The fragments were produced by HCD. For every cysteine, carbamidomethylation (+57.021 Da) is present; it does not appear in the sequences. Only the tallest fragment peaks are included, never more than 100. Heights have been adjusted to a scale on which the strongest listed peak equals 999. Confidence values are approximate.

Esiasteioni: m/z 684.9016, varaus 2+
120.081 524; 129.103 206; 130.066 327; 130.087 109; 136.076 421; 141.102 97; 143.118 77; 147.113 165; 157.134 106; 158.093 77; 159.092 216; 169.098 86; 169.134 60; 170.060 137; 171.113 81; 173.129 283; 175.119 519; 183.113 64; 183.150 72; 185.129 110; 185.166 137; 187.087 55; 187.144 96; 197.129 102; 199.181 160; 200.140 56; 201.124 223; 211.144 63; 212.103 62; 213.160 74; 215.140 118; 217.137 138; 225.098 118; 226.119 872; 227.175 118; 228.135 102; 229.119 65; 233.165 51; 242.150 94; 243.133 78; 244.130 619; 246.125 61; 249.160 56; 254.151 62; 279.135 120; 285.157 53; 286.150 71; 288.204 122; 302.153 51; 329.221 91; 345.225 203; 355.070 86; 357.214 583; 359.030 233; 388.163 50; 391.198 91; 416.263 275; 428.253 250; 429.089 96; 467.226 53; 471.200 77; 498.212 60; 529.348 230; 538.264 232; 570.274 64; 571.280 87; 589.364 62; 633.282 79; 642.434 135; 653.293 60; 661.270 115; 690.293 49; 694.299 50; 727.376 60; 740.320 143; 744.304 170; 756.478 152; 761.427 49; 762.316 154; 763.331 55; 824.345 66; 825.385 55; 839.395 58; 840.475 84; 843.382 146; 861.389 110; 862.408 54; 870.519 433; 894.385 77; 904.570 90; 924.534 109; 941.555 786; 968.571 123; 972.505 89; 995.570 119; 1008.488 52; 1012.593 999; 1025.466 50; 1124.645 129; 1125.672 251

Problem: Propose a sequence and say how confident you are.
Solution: (carb)-SLLAANNLLAGLR [almost certain, 99%]

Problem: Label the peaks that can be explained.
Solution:
  143.118 GL-CO internal
  157.134 LA-CO internal
  158.093 y1-NH3
  171.113 GL internal
  175.119 y1
  185.129 LA internal
  199.181 LL-CO internal
  200.140 NL-CO internal
  226.119 b2-H2O
  227.175 LL internal
  228.135 NL internal
  242.150 LAG internal
  244.130 b2
  288.204 y2
  329.221 a3
  345.225 y3
  357.214 b3
  416.263 y4
  428.253 b4
  529.348 y5
  642.434 y6
  727.376 b7
  756.478 y7
  870.519 y8
  924.534 y9-NH3
  941.555 y9
  995.570 y10-NH3
  1012.593 y10
  1125.672 y11

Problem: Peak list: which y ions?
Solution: y1, y2, y3, y4, y5, y6, y7, y8, y9, y10 and y11.

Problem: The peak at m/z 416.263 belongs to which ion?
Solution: The ion at m/z 416.263 is y4, corresponding to the last 4 residues (AGLR), charge 1+.